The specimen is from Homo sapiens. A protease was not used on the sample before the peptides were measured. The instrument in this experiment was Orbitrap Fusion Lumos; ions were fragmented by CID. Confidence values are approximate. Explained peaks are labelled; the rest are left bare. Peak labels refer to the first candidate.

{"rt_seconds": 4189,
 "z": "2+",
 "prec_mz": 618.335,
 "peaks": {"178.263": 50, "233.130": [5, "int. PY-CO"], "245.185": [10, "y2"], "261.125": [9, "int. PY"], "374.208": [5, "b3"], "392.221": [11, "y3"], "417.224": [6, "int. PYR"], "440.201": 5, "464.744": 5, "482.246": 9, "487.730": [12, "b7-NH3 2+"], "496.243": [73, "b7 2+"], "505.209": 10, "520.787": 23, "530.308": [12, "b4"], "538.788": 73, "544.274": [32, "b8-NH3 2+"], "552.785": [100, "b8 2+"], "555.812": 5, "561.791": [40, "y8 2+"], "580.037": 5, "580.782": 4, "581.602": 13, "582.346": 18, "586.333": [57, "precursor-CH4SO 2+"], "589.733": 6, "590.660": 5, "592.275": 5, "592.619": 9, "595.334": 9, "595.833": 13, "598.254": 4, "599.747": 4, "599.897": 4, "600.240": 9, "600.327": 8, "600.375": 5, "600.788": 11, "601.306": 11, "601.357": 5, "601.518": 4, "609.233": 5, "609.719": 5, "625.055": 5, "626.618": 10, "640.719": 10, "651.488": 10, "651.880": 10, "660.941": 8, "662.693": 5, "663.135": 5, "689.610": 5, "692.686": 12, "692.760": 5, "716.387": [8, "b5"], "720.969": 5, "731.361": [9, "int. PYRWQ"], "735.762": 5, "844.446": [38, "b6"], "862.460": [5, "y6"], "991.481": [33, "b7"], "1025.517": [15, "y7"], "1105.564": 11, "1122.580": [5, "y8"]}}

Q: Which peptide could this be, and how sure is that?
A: LPYRWQM[Oxidation]LI
ID confidence: 99%

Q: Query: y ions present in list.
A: y2, y3, y6, y7 and y8.

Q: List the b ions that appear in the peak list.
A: b3, b4, b5, b6, b7 and b8.

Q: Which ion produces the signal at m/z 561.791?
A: That's y8 2+ at m/z 561.791, in other words the last 8 residues (PYRWQMLI), charge 2+.

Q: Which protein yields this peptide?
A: Zinc finger CCCH-type antiviral protein 1 (ZC3HAV1, Q7Z2W4), residues 534 to 542.